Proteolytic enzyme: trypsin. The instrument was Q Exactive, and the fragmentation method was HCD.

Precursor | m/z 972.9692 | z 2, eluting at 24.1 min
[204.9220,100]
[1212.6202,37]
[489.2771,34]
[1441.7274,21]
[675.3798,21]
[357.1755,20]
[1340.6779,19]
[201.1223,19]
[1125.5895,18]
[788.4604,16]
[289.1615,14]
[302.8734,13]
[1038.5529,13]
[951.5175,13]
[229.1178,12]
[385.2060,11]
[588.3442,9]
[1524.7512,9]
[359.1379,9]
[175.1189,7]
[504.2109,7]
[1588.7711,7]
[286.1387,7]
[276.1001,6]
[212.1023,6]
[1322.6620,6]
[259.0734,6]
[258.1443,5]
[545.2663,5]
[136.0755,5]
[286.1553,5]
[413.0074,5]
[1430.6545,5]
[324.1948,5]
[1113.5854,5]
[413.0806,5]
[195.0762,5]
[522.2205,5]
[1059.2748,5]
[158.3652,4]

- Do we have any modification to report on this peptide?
  Yes, this peptide has oxidation on M4.

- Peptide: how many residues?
  It contains 18 residues.

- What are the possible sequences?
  {"DIQM[+15.9949]TQSSSYLSVSLGGR": "99%"}

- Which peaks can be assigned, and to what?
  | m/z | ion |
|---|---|
| 175.12 | y(1) |
| 289.16 | y(3) |
| 489.28 | y(5) |
| 588.34 | y(6) |
| 675.38 | y(7) |
| 788.46 | y(8) |
| 951.52 | y(9) |
| 1038.55 | y(10) |
| 1125.59 | y(11) |
| 1212.62 | y(12) |
| 1340.68 | y(13) |
| 1441.73 | y(14) |
| 1588.77 | y(15) |
| 229.12 | b(2) |
| 357.18 | b(3) |
| 504.21 | b(4) |
| 1322.66 | y(13)-H2O |
| 201.12 | a(2) |
| 258.14 | int SLG |
| 276.10 | int QM[+15.9949] |
| 136.08 | Imm-Y |

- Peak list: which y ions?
  y1, y3, y5, y6, y7, y8, y9, y10, y11, y12, y13, y14 and y15.

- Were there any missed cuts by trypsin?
  Missed sites: 0.

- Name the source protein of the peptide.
  Immunoglobulin kappa chain variable 13-85 (Igkv13-85, A0A075B666), residues 21 to 38.

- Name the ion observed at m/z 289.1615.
  That peak, m/z 289.1615, is y(3): the last 3 residues (GGR), charge 1+.